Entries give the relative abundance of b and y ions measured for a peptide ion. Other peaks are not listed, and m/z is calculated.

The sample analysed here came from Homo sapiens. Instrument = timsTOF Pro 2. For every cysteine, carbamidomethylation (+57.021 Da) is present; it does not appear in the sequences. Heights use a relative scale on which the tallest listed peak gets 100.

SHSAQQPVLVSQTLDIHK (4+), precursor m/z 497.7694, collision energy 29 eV
'225.098': 30 <b2+>
'312.130': 32 <b3+>
'383.167': 33 <b4+>
'397.256': 72 <y3+>
'418.206': 47 <b8++>
'474.749': 53 <b9++>
'511.226': 100 <b5+>
'512.283': 24 <y4+>
'520.790': 55 <y9++>
'577.332': 42 <y10++>
'625.367': 48 <y5+>
'639.284': 58 <b6+>
'675.393': 22 <y12++>
'726.414': 33 <y6+>
'739.422': 16 <y13++>
'854.473': 33 <y7+>
'941.505': 20 <y8+>
'1040.573': 16 <y9+>
'1047.558': 31 <b10+>
'1153.658': 16 <y10+>

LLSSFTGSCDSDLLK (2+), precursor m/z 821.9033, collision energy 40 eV
'227.175': 83 <b2+>
'260.197': 100 <y2+>
'314.207': 67 <b3+>
'548.308': 61 <b5+>
'649.356': 22 <b6+>
'690.367': 63 <y6+>
'850.398': 51 <y7+>
'937.430': 43 <y8+>
'994.451': 36 <y9+>
'1095.499': 61 <y10+>
'1242.567': 42 <y11+>
'1329.599': 50 <y12+>
'1416.631': 41 <y13+>

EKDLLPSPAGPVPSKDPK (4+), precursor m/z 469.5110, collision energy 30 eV
'373.172': 100 <b3+>
'434.250': 42 <y8++>
'486.256': 40 <b4+>
'546.806': 74 <y11++>
'574.320': 35 <y5+>
'671.372': 32 <y6+>
'696.393': 33 <b6+>
'783.425': 59 <b7+>
'924.515': 36 <y9+>
'995.552': 27 <y10+>
'1179.637': 41 <y12+>

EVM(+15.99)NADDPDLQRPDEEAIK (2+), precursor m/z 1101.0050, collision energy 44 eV
'376.154': 78 <b3+>
'490.197': 59 <b4+>
'676.261': 100 <b6+>
'791.288': 50 <b7+>
'1003.367': 42 <b9+>
'1198.643': 51 <y10+>
'1410.722': 44 <y12+>

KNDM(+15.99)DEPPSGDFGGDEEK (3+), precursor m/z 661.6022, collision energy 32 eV
'569.238': 96 <y11++>
'577.246': 61 <y5+>
'617.765': 100 <y12++>
'620.234': 84 <b5+>
'634.268': 58 <y6+>
'749.277': 83 <b6+>
'781.336': 95 <y7+>
'896.363': 35 <y8+>
'953.385': 44 <y9+>
'1040.417': 41 <y10+>
'1137.469': 44 <y11+>
'1202.463': 72 <b11+>

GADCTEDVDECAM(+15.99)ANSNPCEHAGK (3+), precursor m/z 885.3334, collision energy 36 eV
'404.123': 56 <b4+>
'412.230': 63 <y4+>
'456.703': 58 <y8++>
'505.171': 48 <b5+>
'541.273': 44 <y5+>
'557.241': 88 <y10++>
'634.214': 68 <b6+>
'701.796': 94 <y13++>
'749.241': 29 <b7+>
'781.811': 100 <y14++>
'798.356': 25 <y7+>
'846.332': 78 <y15++>
'848.309': 43 <b8+>
'903.846': 86 <y16++>
'912.399': 40 <y8+>
'963.336': 70 <b9+>
'1010.893': 39 <y18++>
'1075.415': 73 <y19++>
'1113.474': 48 <y10+>
'1125.938': 66 <y20++>
'1184.511': 29 <y11+>
'1252.409': 32 <b11+>
'1263.467': 62 <y22++>

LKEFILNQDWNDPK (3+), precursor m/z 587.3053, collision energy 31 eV
'244.166': 73 <y2+>
'359.193': 75 <y3+>
'371.229': 81 <b3+>
'473.235': 77 <y4+>
'518.297': 56 <b4+>
'621.809': 100 <y10++>
'631.381': 52 <b5+>
'659.315': 52 <y5+>
'744.465': 62 <b6+>
'758.875': 68 <b12++>
'774.342': 67 <y6+>
'807.402': 58 <b13++>
'858.508': 25 <b7+>
'902.400': 40 <y7+>
'1016.443': 25 <y8+>

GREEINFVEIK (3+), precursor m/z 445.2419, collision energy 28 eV
'260.197': 45 <y2+>
'343.172': 49 <b3+>
'389.239': 34 <y3+>
'472.215': 69 <b4+>
'473.243': 10 <b8++>
'488.308': 47 <y4+>
'585.299': 100 <b5+>
'594.306': 85 <b10++>
'635.376': 28 <y5+>
'699.342': 37 <b6+>
'749.419': 58 <y6+>
'846.410': 31 <b7+>
'862.503': 31 <y7+>

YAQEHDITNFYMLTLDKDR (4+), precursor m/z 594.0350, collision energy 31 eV
'418.241': 56 <y3+>
'430.745': 70 <y7++>
'533.268': 28 <y4+>
'577.797': 99 <y9++>
'610.273': 88 <b10++>
'646.352': 59 <y5+>
'744.295': 68 <b6+>
'747.400': 100 <y6+>
'860.484': 94 <y7+>
'958.427': 35 <b8+>
'991.524': 32 <y8+>
'1005.983': 56 <y16++>
'1219.538': 30 <b10+>